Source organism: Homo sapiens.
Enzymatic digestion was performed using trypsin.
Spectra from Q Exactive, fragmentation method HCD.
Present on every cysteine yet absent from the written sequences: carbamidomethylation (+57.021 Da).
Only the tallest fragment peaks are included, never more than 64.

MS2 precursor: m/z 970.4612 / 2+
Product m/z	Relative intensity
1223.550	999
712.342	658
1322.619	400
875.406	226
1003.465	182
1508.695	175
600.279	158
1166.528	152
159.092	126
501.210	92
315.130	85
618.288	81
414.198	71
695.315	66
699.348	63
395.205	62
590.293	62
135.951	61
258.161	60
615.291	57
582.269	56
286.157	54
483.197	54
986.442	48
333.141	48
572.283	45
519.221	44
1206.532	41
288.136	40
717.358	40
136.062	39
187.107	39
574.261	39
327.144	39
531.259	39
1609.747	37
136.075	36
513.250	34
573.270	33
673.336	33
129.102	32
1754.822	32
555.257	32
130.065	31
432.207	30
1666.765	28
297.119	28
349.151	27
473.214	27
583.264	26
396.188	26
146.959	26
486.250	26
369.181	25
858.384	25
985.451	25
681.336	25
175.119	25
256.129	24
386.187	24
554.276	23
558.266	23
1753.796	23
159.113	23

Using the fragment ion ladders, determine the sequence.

Neutral precursor mass: 1938.908 Da, from m/z 970.4612 at charge 2+.

Starting from water plus a proton (19.018), the y series reads from the C-terminus:
y(n) 395.205: +376.187 = a gap that this step does not resolve
y(n) 558.266: +163.061 = Y
y(n) 615.291: +57.025 = G
y(n) 712.342: +97.051 = P
y(n) 875.406: +163.064 = Y
y(n) 1003.465: +128.059 = Q
y(n) 1166.528: +163.063 = Y
y(n) 1223.550: +57.022 = G
y(n) 1322.619: +99.069 = V
y(n) 1508.695: +186.076 = W
y(n) 1609.747: +101.052 = T
y(n) 1666.765: +57.018 = G
y(n) 1753.796: +87.031 = S
End of the y ladder to MH+: 186.12 = a gap that may be S + V (this step gives no order)

b series read N-terminus first; origin at a proton (1.007):
b2 187.107: +186.100 = a gap that may be S + V (this step gives no order)
b(n) 432.207: +245.100 = a gap that may be M + N (this step gives no order)
b(n) 618.288: +186.081 = W
b(n) 717.358: +99.070 = V

That gives [186.100]SGTWVGYQYPGY[376.187]; these steps do not settle the rest.

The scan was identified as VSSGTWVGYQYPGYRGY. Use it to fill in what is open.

186.100 Da is VS, whose residues add up to 186.100.
376.187 Da is RGY, whose residues add up to 376.186.
The whole peptide comes to 1938.890 Da, against 1938.908 measured.

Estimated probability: 99%
Ion assignments:
395.205: y3
558.266: y4
615.291: y5
712.342: y6
875.406: y7
1003.465: y8
1166.528: y9
1223.550: y10
1322.619: y11
1508.695: y12
1609.747: y13
1666.765: y14
1753.796: y15
187.107: b2
432.207: b5
618.288: b6
717.358: b7
695.315: y6-NH3
858.384: y7-NH3
986.442: y8-NH3
1206.532: y10-NH3
256.129: b3-H2O
414.198: b5-H2O
600.279: b6-H2O
699.348: b7-H2O
159.113: a2
590.293: a6
258.161: int(WV-CO)
286.157: int(WV)
288.136: int(TW)
333.141: int(SSGT)
349.151: int(GYQ)
136.075: imm Y
159.092: imm W